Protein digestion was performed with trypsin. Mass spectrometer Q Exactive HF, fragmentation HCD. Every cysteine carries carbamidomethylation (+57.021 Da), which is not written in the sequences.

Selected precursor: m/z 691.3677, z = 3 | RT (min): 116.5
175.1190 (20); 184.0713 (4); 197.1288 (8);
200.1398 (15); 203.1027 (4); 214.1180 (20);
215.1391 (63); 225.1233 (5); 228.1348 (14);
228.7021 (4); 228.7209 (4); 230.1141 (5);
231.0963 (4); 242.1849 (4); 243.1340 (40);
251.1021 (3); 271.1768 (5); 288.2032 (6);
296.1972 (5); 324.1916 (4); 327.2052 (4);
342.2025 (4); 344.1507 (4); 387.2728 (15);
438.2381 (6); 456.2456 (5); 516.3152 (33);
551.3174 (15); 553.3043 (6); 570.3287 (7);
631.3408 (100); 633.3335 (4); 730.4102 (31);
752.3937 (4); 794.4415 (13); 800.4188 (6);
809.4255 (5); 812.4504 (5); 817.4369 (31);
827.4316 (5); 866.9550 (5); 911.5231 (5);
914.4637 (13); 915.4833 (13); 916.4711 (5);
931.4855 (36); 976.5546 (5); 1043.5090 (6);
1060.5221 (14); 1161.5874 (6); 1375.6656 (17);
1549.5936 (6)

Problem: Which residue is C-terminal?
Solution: Arginine (R).

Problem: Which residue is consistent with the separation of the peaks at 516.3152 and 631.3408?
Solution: Peak-to-peak difference 115.0256; matches aspartate (D), residue mass 115.0269.

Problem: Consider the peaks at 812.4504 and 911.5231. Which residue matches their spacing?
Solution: Subtraction gives 99.0727, which matches the residue mass of valine (V) (99.0684).

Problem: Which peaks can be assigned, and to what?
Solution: y1 (175.1190), int NI-CO (200.1398), int TE-CO (203.1027), int VN (214.1180), a2 (215.1391), b2-H2O (225.1233), int NI (228.1348), int TE (231.0963), int IK (242.1849), b2 (243.1340), y2-NH3 (271.1768), y2 (288.2032), b3-H2O (324.1916), int LVN (327.2052), b3 (342.2025), y3 (387.2728), b4-H2O (438.2381), b4 (456.2456), y4 (516.3152), b5-H2O (551.3174), y5 (631.3408), y6 (730.4102), y13++ (752.3937), b7-H2O (794.4415), y7-NH3 (800.4188), b7 (812.4504), y7 (817.4369), b8 (911.5231), y8-NH3 (914.4637), y16++ (915.4833), y8 (931.4855), y9-NH3 (1043.5090), y9 (1060.5221), y12 (1375.6656)

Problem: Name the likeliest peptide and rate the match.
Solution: ELVNIKDVTENSVDEVIR, firm, 99%

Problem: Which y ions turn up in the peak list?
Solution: y1, y2, y3, y4, y5, y6, y7, y8, y9, y12, y13 and y16.

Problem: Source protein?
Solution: 3-hydroxyisobutyryl-CoA hydrolase, mitochondrial (hach-1, Q19278), residues 231 to 248.